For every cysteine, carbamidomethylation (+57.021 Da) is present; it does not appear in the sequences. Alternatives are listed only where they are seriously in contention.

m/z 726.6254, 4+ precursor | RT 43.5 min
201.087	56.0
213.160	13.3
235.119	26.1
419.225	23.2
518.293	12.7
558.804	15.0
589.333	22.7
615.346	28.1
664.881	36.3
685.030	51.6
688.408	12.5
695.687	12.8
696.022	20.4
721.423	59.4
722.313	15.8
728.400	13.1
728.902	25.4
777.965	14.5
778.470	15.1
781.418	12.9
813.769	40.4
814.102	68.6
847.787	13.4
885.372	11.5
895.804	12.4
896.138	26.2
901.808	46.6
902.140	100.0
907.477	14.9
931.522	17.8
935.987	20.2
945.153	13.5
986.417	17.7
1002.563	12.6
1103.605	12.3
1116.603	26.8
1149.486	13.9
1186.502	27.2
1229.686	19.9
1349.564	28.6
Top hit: AEYTPHVDTGDYIIVLNADKVAVTGNK
Confidence: high, 99%
Calculated monoisotopic mass: 2902.4713 Da | Intensity explained: 70% | Cleavages seen: 14 of 26 | Neutral mass: 2902.472 Da
Fragment annotation: {"201.087": "b2", "213.160": "internal-IV", "235.119": "internal-PH", "419.225": "y4", "518.293": "y5", "558.804": "y11++", "589.333": "y6", "615.346": "y12++", "664.881": "y13++", "721.423": "y14++", "777.965": "y15++", "778.470": "y15++ isotope", "781.418": "y22+++", "813.769": "y23+++", "814.102": "y23+++ isotope", "901.808": "y25+++", "902.140": "y25+++ isotope", "931.522": "y9", "1002.563": "y10", "1116.603": "y11", "1186.502": "b11", "1229.686": "y12", "1349.564": "b12"}

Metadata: Recorded for this sample: method: data-dependent acquisition. Enzymatic digestion was performed using trypsin. The method of fragmentation was HCD.